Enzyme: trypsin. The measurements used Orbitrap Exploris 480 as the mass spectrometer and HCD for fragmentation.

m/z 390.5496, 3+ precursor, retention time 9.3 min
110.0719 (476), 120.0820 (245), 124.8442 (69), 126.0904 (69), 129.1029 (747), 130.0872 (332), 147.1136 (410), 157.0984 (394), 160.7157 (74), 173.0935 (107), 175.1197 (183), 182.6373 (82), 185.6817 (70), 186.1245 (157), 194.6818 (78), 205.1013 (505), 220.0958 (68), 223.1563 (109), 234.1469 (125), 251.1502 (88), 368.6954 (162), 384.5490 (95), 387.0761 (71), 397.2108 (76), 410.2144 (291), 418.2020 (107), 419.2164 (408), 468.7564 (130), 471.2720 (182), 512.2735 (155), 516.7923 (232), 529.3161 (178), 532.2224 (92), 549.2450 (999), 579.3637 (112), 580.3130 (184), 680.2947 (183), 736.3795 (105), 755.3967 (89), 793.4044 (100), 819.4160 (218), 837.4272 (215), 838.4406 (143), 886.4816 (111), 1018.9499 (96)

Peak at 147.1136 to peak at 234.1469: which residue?
Here the gap is 87.0333, a match for serine (S) with its residue mass of 87.0320.

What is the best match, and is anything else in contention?
HDRVEVTVSK
Posterior probability: 0.99

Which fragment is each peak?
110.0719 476 imm H
120.0820 245 none
124.8442 69 none
126.0904 69 none
129.1029 747 y1-H2O
130.0872 332 y1-NH3
147.1136 410 y1
157.0984 394 none
160.7157 74 none
173.0935 107 none
175.1197 183 none
182.6373 82 none
185.6817 70 none
186.1245 157 none
194.6818 78 none
205.1013 505 b3^2
220.0958 68 none
223.1563 109 none
234.1469 125 y2
251.1502 88 none
368.6954 162 b6^2
384.5490 95 parent-H2O^3
387.0761 71 none
397.2108 76 none
410.2144 291 b7-H2O^2
418.2020 107 none
419.2164 408 b7^2
468.7564 130 b8^2
471.2720 182 none
512.2735 155 b9^2
516.7923 232 y9^2
529.3161 178 none
532.2224 92 none
549.2450 999 none
579.3637 112 none
580.3130 184 none
680.2947 183 none
736.3795 105 b6
755.3967 89 none
793.4044 100 none
819.4160 218 b7-H2O
837.4272 215 b7
838.4406 143 none
886.4816 111 none
1018.9499 96 none

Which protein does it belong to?
ATP-dependent DNA helicase (C3Y92_19215, A0A4P6I605, Solidesulfovibrio carbinolicus), residues 372 to 381.

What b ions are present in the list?
b3, b6, b7, b8 and b9.